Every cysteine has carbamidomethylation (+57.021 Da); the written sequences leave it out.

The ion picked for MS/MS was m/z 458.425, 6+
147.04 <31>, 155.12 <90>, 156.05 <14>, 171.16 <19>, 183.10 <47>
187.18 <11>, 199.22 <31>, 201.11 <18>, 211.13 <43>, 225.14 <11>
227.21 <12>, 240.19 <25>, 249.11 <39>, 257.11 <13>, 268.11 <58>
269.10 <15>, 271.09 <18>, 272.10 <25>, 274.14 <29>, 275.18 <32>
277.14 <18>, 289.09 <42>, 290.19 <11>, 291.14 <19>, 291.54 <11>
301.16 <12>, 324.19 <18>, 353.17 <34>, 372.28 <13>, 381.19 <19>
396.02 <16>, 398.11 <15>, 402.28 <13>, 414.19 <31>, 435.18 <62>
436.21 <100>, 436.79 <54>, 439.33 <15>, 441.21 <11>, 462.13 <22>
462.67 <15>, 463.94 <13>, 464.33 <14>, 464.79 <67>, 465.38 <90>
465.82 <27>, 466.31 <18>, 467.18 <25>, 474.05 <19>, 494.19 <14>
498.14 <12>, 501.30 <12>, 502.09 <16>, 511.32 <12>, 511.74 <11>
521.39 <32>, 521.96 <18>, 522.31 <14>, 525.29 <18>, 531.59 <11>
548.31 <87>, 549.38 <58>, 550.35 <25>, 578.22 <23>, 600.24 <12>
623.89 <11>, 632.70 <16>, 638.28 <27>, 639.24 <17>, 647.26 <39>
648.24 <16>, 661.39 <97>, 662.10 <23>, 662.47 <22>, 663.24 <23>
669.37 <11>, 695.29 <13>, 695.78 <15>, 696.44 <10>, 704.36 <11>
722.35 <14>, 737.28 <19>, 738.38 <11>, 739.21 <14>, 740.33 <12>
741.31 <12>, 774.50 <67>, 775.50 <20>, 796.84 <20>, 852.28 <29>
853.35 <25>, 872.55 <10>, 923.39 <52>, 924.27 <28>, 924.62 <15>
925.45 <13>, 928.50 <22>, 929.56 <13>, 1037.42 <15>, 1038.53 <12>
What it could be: {"IYHSHVDAPKDIASGLIGPLILCKK": "99%"}
PTMs: only the fixed ones
Elemental formula: C125H205N33O34S
Calculated mass: 2744.5047 Da
Cleavages seen: 16 of 24
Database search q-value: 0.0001
Protein's organism: Mus musculus
Observed mass: 2744.506 Da
Fragment assignments: 147.04 = y1, 275.18 = y2, 435.18 = y3, 548.31 = y4, 661.39 = y5, 774.50 = y6, 436.21 = y7++, 928.50 = y8, 464.79 = y8++, 521.39 = y9++, 277.14 = b2, 414.19 = b3, 501.30 = b4, 638.28 = b5, 737.28 = b6, 852.28 = b7, 923.39 = b8, 249.11 = a2, 738.38 = b6 M+1, 775.50 = y6 M+1, 924.27 = b8 M+1, 929.56 = y8 M+1

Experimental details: Organism: Mus musculus. Digestion enzyme: trypsin. Fragment tolerance: 0.5 m/z.